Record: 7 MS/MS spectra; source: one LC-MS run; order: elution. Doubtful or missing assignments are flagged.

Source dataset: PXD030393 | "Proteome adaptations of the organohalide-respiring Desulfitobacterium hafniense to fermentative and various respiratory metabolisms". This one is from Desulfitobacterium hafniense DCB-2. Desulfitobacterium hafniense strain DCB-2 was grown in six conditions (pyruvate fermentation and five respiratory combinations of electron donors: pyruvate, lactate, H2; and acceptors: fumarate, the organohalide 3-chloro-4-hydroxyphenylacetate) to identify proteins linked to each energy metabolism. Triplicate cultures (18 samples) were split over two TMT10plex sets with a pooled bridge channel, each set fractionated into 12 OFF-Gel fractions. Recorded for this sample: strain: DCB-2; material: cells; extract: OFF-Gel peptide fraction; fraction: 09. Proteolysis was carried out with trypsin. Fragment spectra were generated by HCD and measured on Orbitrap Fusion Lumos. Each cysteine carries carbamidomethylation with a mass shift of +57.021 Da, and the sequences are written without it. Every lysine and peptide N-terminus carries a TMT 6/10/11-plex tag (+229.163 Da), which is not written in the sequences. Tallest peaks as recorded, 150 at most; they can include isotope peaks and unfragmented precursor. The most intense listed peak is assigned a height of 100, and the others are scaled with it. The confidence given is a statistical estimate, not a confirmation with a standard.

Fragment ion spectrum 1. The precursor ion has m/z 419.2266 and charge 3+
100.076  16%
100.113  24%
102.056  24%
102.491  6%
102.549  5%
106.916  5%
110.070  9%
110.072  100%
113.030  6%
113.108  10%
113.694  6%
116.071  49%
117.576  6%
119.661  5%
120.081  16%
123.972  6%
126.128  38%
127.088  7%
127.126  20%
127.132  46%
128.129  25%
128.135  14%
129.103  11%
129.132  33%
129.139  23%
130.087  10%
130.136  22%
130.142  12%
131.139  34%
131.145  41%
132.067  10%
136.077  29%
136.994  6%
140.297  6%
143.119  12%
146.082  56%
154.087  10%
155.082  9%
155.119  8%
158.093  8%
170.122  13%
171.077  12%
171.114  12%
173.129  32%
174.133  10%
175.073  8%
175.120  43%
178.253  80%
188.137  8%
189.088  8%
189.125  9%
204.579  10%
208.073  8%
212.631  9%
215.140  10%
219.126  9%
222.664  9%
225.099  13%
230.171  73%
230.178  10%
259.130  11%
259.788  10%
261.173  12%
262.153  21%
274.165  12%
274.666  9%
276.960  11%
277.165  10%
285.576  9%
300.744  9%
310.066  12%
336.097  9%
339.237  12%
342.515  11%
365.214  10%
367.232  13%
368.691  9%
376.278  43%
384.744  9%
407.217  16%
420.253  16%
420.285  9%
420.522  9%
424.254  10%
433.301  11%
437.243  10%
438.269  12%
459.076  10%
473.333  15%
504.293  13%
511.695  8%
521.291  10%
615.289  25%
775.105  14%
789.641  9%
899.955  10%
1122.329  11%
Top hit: no confident match

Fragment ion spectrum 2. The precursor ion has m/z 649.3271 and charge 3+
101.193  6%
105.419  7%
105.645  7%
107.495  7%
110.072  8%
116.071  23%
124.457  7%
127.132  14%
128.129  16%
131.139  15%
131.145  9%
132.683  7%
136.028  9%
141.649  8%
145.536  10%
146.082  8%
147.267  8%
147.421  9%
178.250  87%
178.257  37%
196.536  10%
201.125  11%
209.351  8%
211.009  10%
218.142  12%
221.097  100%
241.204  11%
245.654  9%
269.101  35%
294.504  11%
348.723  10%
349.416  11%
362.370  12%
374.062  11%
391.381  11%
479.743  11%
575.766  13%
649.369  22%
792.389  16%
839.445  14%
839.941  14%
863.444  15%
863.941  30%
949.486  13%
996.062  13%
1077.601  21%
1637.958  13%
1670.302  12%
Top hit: unidentified

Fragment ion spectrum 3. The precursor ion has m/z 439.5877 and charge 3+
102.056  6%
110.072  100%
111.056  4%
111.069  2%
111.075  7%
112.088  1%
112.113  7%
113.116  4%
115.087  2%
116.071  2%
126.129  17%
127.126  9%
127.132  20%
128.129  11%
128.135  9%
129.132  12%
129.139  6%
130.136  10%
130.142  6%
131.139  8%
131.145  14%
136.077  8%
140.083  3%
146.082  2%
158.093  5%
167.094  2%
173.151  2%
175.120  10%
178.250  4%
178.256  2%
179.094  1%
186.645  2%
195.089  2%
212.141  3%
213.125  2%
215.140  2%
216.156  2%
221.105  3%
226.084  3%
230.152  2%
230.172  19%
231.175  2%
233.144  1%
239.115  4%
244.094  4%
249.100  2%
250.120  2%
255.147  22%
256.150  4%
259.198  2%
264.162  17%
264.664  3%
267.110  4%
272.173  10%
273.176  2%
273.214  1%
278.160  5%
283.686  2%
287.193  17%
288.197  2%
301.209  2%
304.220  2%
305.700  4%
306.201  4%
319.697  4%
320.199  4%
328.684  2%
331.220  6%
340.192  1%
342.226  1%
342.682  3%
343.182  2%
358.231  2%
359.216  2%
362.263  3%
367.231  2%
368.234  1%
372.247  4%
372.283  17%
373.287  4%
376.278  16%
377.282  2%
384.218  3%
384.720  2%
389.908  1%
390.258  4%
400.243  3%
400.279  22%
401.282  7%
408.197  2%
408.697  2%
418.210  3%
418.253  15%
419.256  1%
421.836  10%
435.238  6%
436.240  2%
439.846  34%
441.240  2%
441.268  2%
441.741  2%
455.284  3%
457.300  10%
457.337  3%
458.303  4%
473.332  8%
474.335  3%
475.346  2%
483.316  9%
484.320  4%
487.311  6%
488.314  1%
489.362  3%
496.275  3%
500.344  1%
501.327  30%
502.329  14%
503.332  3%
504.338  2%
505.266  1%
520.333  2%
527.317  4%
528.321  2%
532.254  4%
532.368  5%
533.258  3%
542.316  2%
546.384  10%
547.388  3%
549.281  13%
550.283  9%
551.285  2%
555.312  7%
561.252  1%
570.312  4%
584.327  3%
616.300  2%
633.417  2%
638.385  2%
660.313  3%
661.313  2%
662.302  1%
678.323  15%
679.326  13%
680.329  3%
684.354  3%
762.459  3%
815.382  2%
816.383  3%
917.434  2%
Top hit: not identified

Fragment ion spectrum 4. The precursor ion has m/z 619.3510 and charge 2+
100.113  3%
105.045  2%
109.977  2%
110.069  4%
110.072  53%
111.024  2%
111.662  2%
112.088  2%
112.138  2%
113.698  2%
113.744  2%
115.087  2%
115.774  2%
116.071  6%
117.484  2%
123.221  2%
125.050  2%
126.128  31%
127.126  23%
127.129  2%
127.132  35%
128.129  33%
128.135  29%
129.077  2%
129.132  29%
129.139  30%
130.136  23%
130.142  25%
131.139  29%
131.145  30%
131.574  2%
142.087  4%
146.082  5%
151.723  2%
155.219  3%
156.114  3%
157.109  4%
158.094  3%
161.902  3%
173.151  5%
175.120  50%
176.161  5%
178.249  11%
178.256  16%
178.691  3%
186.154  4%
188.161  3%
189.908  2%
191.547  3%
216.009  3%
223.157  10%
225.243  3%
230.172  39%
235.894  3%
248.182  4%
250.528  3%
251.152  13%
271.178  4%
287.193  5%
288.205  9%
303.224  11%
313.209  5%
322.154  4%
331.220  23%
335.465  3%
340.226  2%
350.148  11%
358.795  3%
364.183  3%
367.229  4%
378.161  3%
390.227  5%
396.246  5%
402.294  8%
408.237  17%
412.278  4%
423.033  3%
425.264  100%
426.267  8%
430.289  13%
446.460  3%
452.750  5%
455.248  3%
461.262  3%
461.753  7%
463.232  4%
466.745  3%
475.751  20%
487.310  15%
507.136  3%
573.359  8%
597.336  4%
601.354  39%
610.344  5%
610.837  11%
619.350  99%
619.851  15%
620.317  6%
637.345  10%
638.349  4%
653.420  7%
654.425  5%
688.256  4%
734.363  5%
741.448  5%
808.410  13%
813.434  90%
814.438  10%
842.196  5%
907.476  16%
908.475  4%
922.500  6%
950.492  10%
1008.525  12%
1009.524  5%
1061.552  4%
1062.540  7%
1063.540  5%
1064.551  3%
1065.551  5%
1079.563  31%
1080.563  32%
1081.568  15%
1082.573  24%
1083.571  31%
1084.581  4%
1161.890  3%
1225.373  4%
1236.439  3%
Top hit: none found

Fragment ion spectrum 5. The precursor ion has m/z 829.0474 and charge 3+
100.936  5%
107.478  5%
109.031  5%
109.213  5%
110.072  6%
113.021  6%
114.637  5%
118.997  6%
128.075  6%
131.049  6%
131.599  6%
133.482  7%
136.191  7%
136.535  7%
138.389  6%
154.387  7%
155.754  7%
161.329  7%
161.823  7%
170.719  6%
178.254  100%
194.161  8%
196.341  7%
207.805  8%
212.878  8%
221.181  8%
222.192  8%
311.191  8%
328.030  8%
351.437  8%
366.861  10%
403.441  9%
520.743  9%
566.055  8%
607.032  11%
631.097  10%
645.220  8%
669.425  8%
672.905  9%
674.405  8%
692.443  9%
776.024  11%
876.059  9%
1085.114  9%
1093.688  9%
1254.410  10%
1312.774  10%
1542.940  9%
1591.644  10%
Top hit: no peptide assigned

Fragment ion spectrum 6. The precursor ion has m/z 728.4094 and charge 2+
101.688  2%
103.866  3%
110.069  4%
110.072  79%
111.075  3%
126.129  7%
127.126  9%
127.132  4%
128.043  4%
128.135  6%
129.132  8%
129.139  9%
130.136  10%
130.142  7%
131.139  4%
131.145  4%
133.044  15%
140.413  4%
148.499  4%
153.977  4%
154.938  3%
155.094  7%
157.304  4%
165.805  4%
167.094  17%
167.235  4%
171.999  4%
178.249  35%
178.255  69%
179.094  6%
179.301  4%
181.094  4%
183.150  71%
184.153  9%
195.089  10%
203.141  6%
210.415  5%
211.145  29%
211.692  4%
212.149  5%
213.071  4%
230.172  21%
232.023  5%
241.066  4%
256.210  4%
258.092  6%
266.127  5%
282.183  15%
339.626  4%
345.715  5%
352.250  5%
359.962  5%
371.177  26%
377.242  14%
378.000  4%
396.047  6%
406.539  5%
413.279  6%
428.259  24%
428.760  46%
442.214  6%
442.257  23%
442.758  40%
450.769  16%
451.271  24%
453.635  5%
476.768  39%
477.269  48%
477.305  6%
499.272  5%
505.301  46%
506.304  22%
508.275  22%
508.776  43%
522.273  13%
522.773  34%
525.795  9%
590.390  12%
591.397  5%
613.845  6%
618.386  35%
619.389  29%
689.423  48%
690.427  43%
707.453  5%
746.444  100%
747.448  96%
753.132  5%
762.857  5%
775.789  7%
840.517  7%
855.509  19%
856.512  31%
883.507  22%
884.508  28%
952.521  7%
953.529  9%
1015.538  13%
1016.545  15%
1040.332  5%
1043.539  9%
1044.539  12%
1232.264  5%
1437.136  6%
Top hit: not identified

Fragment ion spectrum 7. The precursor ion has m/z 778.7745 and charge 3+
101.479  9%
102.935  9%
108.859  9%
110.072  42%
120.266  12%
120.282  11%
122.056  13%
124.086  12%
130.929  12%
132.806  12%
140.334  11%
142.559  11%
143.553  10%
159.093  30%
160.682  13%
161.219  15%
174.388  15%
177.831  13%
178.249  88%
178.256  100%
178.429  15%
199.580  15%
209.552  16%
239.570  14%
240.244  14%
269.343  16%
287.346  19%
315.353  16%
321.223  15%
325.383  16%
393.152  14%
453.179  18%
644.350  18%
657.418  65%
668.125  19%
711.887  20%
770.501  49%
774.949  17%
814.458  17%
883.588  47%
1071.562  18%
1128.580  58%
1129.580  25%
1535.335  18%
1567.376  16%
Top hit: TIVNLLWHGGAEAVAVNGQR
Chance of being right: 90%
Ion assignments: imm. H at 110.07, imm. W at 159.09, y6 at 644.35, b4 at 657.42, b5 at 770.50, y8 at 814.46, b6 at 883.59, y11 at 1071.56, y12 at 1128.58, y12 isotope at 1129.58